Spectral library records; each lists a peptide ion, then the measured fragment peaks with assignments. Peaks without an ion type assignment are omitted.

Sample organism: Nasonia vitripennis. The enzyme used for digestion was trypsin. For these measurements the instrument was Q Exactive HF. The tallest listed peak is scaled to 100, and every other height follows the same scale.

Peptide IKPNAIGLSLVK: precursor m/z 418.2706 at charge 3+
129.102	65	y1-H2O
130.086	16	y1-NH3
147.112	39	y1
246.181	22	y2
253.656	8	b5-H2O²⁺
254.149	10	b5-NH3²⁺
258.144	13	internal-GLS
283.139	36	internal-PNA
371.228	10	internal-IGLS
411.233	11	internal-KPNA
435.272	8	b4-H2O
446.297	26	y4
507.292	13	b5-NH3
524.318	26	b5
559.376	7	y5
570.360	7	y11²⁺
616.401	100	y6
729.482	7	y7
Estimated confidence: 0.99

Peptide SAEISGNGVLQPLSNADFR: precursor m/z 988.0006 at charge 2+
159.077	11	b2
172.072	8	internal-GN
175.119	8	y1
201.124	3	internal-IS
288.119	28	b3
322.187	24	y2
401.204	5	b4
437.217	4	y3
488.235	4	b5
622.295	6	y5
698.310	3	b8-H2O
699.302	6	b8-NH3
709.325	12	y6
716.322	5	b8
779.379	3	y15-NH3²⁺
797.374	5	b9-H2O
798.368	6	b9-NH3
815.393	9	b9
822.414	4	y7
902.443	4	y8-NH3
911.443	3	b10-NH3
919.462	100	y8
928.469	4	b10
944.471	3	y18²⁺
978.982	3	precursor-H2O²⁺
1029.515	4	y9-H2O
1030.500	9	y9-NH3
1038.511	4	b11-H2O
1047.520	26	y9
1056.529	3	b11
1160.608	41	y10
1259.680	9	y11
1299.662	6	y12-NH3
1316.698	15	y12
1430.739	5	y13
1487.758	13	y14
1557.768	5	y15-NH3
1574.789	20	y15
Estimated confidence: 0.99

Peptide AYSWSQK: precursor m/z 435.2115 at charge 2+
84.045	8	imm Q-NH3
84.081	58	imm K-NH3
101.071	7	imm Q
101.107	3	imm K
129.102	61	y1-H2O
130.086	14	y1-NH3
136.076	100	imm Y
147.112	29	y1
159.091	6	imm W
207.112	61	a2
235.107	14	b2
258.144	6	y2-NH3
275.171	4	y2
304.130	7	b3-H2O
362.204	12	y3
548.283	6	y4
635.313	24	y5
Estimated confidence: 0.99